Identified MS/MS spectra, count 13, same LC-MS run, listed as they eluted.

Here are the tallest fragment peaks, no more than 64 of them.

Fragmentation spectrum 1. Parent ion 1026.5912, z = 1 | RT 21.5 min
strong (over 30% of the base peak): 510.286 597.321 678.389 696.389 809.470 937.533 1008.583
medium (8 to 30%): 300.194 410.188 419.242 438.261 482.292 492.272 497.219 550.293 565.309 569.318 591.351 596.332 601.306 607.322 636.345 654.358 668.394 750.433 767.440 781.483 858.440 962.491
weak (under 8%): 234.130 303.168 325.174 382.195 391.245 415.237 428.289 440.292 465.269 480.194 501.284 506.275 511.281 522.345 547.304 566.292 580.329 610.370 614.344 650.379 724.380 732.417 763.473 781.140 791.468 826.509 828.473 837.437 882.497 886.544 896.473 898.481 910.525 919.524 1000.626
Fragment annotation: 654.358 y6, 767.440 y7, 898.481 y8, 510.286 b4, 597.321 b5, 696.389 b6, 809.470 b7, 937.533 b8, 636.345 y6-H2O, 492.272 b4-H2O, 791.468 b7-H2O, 919.524 b8-H2O, 482.292 a4, 569.318 a5, 668.394 a6, 781.483 a7, 300.194 int(SVL), 382.195 int(MLH), 511.281 b4 isotope
Call: KMLHSVLQA
Confidence: 0.99
Explained intensity: 54%
Organism: Homo sapiens
Measured neutral mass: 1025.584 Da
Order not fixed by the main ion series: none

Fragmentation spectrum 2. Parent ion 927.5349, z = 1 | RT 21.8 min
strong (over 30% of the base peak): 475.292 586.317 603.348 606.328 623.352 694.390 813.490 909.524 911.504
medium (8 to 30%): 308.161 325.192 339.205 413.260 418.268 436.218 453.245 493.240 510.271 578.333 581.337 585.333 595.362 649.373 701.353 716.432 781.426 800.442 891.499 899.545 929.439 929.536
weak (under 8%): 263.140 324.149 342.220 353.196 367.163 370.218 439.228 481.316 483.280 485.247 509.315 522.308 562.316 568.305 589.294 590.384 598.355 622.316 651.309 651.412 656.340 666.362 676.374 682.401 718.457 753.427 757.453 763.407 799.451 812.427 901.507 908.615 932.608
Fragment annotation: 418.268 y4, 475.292 y5, 603.348 y6, 716.432 y7, 813.490 y8, 325.192 b3, 453.245 b4, 510.271 b5, 623.352 b6, 694.390 b7, 781.426 b8, 585.333 y6-H2O, 586.317 y6-NH3, 436.218 b4-NH3, 493.240 b5-NH3, 606.328 b6-NH3, 676.374 b7-H2O, 763.407 b8-H2O, 595.362 a6, 753.427 a8, 909.524 prec-H2O, 339.205 int(PIQ), 509.315 int(PIQGL)
Call: NPIQGLASK
Confidence: 0.99
Explained intensity: 67%
Organism: Homo sapiens
Measured neutral mass: 926.528 Da
Order not fixed by the main ion series: none

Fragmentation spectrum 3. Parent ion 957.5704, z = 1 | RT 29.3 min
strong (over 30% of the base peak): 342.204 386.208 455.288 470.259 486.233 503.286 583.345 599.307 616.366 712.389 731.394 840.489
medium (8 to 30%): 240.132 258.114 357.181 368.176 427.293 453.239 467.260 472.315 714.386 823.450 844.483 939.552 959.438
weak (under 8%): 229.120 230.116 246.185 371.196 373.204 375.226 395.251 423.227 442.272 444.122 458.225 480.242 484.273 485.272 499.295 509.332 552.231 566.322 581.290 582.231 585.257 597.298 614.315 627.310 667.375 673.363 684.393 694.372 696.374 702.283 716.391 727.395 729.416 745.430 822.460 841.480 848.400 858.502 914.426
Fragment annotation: 246.185 y2, 375.226 y3, 503.286 y4, 616.366 y5, 731.394 y6, 844.483 y7, 342.204 b3, 455.288 b4, 583.345 b5, 712.389 b6, 840.489 b7, 485.272 y4-H2O, 566.322 b5-NH3, 694.372 b6-H2O, 823.450 b7-NH3, 427.293 a4, 684.393 a6, 939.552 prec-H2O, 229.120 int(ID), 230.116 int(QE-CO), 258.114 int(QE), 357.181 int(DIQ), 371.196 int(IQE), 386.208 int(QEK), 470.259 int(IDIQ), 499.295 int(IQEK), 841.480 b7 isotope
Call: IIDIQEKV
Confidence: 0.98
Explained intensity: 69%
Organism: Homo sapiens
Measured neutral mass: 956.563 Da
Order not fixed by the main ion series: none

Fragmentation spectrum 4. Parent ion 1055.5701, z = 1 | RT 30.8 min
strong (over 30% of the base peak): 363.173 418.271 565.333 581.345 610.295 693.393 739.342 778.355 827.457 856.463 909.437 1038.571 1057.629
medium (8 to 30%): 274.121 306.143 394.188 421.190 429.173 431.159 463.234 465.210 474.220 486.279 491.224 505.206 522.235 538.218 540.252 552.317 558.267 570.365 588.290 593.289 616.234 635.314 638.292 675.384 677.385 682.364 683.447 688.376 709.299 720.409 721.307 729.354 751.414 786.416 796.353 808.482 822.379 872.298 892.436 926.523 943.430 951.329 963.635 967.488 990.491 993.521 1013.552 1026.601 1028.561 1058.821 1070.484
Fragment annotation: 418.271 y4, 565.333 y5, 693.393 y6, 856.463 y7, 363.173 b3, 491.224 b4, 638.292 b5, 739.342 b6, 796.353 b7, 909.437 b8, 675.384 y6-H2O, 967.488 y8-NH3, 721.307 b6-H2O, 778.355 b7-H2O, 892.436 b8-NH3, 463.234 a4, 610.295 a5, 306.143 int(FTG), 540.252 int(YQFT)
Call: AQYQFTGIK
Confidence: 0.99
Explained intensity: 44%
Organism: Homo sapiens
Measured neutral mass: 1054.563 Da
Order not fixed by the main ion series: A1-Q2

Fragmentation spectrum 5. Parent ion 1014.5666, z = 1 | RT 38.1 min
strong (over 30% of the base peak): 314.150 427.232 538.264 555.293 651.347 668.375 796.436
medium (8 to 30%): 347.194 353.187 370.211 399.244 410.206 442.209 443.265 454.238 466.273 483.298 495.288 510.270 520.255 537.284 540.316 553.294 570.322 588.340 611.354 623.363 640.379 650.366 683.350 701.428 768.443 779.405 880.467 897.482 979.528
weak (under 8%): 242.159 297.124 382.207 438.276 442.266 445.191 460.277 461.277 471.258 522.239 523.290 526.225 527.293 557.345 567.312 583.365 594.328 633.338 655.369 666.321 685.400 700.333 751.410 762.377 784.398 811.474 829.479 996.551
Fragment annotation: 347.194 y3, 460.277 y4, 588.340 y5, 701.428 y6, 829.479 y7, 314.150 b3, 427.232 b4, 555.293 b5, 668.375 b6, 796.436 b7, 897.482 b8, 442.266 y4-H2O, 570.322 y5-H2O, 811.474 y7-H2O, 410.206 b4-NH3, 537.284 b5-H2O, 538.264 b5-NH3, 650.366 b6-H2O, 651.347 b6-NH3, 779.405 b7-NH3, 880.467 b8-NH3, 527.293 a5, 640.379 a6, 768.443 a7, 996.551 prec-H2O, 370.211 int(QQI), 471.258 int(QIQT), 483.298 int(QIQI)
Call: GQQIQIQTV
Confidence: 0.99
Explained intensity: 69%
Organism: Homo sapiens
Measured neutral mass: 1013.559 Da
Order not fixed by the main ion series: G1-Q2

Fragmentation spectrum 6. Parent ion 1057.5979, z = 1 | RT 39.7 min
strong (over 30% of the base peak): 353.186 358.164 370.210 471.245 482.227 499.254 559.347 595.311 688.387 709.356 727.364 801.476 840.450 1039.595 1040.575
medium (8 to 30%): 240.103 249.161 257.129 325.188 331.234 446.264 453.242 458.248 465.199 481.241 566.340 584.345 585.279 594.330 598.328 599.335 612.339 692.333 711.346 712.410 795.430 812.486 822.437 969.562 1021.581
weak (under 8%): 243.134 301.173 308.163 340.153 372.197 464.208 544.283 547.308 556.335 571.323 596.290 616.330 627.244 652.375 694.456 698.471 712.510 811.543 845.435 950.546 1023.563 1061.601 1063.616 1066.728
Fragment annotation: 331.234 y3, 446.264 y4, 559.347 y5, 688.387 y6, 801.476 y7, 257.129 b2, 370.210 b3, 499.254 b4, 612.339 b5, 727.364 b6, 840.450 b7, 481.241 b4-H2O, 482.227 b4-NH3, 594.330 b5-H2O, 595.311 b5-NH3, 709.356 b6-H2O, 822.437 b7-H2O, 584.345 a5, 1039.595 prec-H2O, 1040.575 prec-NH3, 243.134 int(IE), 340.153 int(ELD-H2O), 358.164 int(ELD), 471.245 int(IELD)
Call: QQIELDLKA
Confidence: 0.99
Explained intensity: 69%
Organism: Homo sapiens
Measured neutral mass: 1056.591 Da
Order not fixed by the main ion series: K8-A9

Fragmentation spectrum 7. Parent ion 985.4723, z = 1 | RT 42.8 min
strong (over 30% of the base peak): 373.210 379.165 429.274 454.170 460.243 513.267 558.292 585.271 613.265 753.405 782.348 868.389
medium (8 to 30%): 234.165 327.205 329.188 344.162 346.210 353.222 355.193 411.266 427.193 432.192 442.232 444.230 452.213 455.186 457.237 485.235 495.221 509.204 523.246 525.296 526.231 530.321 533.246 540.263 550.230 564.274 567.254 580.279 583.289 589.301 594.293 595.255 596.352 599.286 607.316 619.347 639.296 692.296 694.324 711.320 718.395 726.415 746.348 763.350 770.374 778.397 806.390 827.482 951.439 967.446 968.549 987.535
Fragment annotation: 373.210 y4, 460.243 y5, 607.316 y6, 770.374 y7, 379.165 b3, 526.231 b4, 613.265 b5, 868.389 b8, 442.232 y5-H2O, 589.301 y6-H2O, 509.204 b4-NH3, 595.255 b5-H2O, 763.350 b7-H2O, 585.271 a5, 967.446 prec-H2O, 495.221 int(YFSP)
Call: SQYFSPASV
Confidence: 0.99
Explained intensity: 37%
Organism: Homo sapiens
Measured neutral mass: 984.465 Da
Order not fixed by the main ion series: S1-Q2, P6-S8

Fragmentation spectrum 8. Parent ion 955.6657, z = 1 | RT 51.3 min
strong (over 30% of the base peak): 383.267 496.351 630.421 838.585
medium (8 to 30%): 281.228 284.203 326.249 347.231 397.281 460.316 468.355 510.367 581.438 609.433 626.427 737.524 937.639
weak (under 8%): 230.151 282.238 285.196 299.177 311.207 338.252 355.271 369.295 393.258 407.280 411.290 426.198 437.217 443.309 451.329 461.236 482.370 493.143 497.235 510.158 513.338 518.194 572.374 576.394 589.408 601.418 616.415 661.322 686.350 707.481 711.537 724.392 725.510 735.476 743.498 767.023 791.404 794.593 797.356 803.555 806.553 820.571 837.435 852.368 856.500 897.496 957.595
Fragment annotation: 347.231 y3, 460.316 y4, 630.421 y6, 743.498 y7, 326.249 b3, 383.267 b4, 496.351 b5, 609.433 b6, 737.524 b7, 838.585 b8, 725.510 y7-H2O, 820.571 b8-H2O, 355.271 a4, 468.355 a5, 581.438 a6, 937.639 prec-H2O, 230.151 int(KT), 284.203 int(IGI), 397.281 int(IGII)
Call: IVIGIIKTV
Confidence: 0.99
Explained intensity: 68%
Organism: Homo sapiens
Measured neutral mass: 954.658 Da
Order not fixed by the main ion series: I1-V2

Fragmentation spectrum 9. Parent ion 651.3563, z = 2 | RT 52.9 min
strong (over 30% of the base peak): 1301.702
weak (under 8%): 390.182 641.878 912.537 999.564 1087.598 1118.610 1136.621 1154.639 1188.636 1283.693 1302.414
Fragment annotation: 390.182 y3, 1087.598 y8, 1188.636 y9, 912.537 b7, 999.564 b8, 1136.621 b9, 1118.610 b9-H2O, 1301.702 prec
Call: ITWERIISHF
Confidence: 0.90
Explained intensity: 93%
Organism: Homo sapiens
Measured neutral mass: 1300.698 Da
Order not fixed by the main ion series: W3-I7

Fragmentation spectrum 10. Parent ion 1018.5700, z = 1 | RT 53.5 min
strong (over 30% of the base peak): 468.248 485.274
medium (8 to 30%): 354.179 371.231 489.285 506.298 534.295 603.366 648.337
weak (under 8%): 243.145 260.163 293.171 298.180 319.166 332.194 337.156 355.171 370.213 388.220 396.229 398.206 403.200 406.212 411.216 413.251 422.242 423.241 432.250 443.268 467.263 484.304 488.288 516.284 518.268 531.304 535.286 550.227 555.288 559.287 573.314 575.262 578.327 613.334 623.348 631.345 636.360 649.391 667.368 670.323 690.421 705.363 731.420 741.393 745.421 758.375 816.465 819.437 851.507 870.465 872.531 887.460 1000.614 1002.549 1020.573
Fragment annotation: 260.163 y2, 388.220 y3, 485.274 y4, 648.337 y5, 705.363 y6, 371.231 b4, 534.295 b5, 631.345 b6, 887.460 b8, 370.213 y3-H2O, 467.263 y4-H2O, 468.248 y4-NH3, 516.284 b5-H2O, 613.334 b6-H2O, 741.393 b7-H2O, 506.298 a5, 354.179 int(PQQ)
Call: SLLGYPQQI
Confidence: 0.99
Explained intensity: 60%
Organism: Homo sapiens
Measured neutral mass: 1017.563 Da
Order not fixed by the main ion series: S1-L3

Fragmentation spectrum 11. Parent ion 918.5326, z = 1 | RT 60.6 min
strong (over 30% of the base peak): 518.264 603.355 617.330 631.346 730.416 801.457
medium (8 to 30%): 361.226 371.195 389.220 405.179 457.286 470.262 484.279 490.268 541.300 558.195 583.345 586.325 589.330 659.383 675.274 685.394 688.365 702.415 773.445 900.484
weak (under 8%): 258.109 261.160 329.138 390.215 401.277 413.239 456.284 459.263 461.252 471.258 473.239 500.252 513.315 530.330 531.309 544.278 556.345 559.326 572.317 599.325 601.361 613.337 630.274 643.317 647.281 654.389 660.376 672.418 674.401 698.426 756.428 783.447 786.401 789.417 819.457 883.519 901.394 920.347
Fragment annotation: 401.277 y4, 530.330 y5, 601.361 y6, 261.160 b2, 389.220 b4, 518.264 b5, 631.346 b6, 730.416 b7, 801.457 b8, 583.345 y6-H2O, 500.252 b5-H2O, 613.337 b6-H2O, 783.447 b8-H2O, 361.226 a4, 490.268 a5, 603.355 a6, 702.415 a7, 258.109 int(GAE), 371.195 int(IGAE), 413.239 int(AEIV)
Call: FIGAEIVAV
Confidence: 0.98
Explained intensity: 54%
Organism: Homo sapiens
Measured neutral mass: 917.525 Da
Order not fixed by the main ion series: F1-I2

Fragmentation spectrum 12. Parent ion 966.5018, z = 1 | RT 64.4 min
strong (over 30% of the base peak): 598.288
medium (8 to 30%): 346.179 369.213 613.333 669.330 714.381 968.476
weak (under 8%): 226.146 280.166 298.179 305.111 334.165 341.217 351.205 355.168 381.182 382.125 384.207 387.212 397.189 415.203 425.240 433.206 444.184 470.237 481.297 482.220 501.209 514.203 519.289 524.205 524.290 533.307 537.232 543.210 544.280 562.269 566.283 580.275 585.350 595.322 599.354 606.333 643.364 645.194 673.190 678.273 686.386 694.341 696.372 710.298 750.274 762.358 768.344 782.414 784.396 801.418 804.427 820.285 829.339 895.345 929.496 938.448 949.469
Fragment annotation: 598.288 y5, 669.330 y6, 782.414 y7, 298.179 b3, 369.213 b4, 613.333 b6, 714.381 b7, 801.418 b8, 580.275 y5-H2O, 351.205 b4-H2O, 595.322 b6-H2O, 696.372 b7-H2O, 341.217 a4, 585.350 a6, 686.386 a7, 949.469 prec-NH3, 346.179 int(PFT), 433.206 int(PFTS)
Call: SPLAPFTSF
Confidence: 0.99
Explained intensity: 57%
Organism: Homo sapiens
Measured neutral mass: 965.495 Da
Order not fixed by the main ion series: S1-P2, P5-F6

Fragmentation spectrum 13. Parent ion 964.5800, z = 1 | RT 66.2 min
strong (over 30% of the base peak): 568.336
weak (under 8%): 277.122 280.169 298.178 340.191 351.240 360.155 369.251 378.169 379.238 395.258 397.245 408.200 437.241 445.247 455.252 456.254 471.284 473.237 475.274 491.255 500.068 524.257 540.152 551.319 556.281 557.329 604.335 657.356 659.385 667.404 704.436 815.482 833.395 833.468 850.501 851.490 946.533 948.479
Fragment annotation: 471.284 y4, 568.336 y5, 667.404 y6, 851.490 y8, 298.178 b3, 397.245 b4, 704.436 b7, 379.238 b4-H2O, 369.251 a4, 340.191 int(PLE), 437.241 int(PPLE)
Call: LPSVPPLEL
Confidence: 0.99
Explained intensity: 73%
Organism: Homo sapiens
Measured neutral mass: 963.573 Da
Order not fixed by the main ion series: P2-S3, P6-L7, E8-L9

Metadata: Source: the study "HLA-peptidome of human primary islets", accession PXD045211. The specimen is from Homo sapiens. Recorded for this sample: material: pancreatic islets; clinical group: non-diabetic donor; treatment: none (untreated); extract: HLA class I-bound peptides (W6/32 immunoprecipitation). Take into account that no protease digestion was applied to these peptides. These spectra were measured on timsTOF SCP.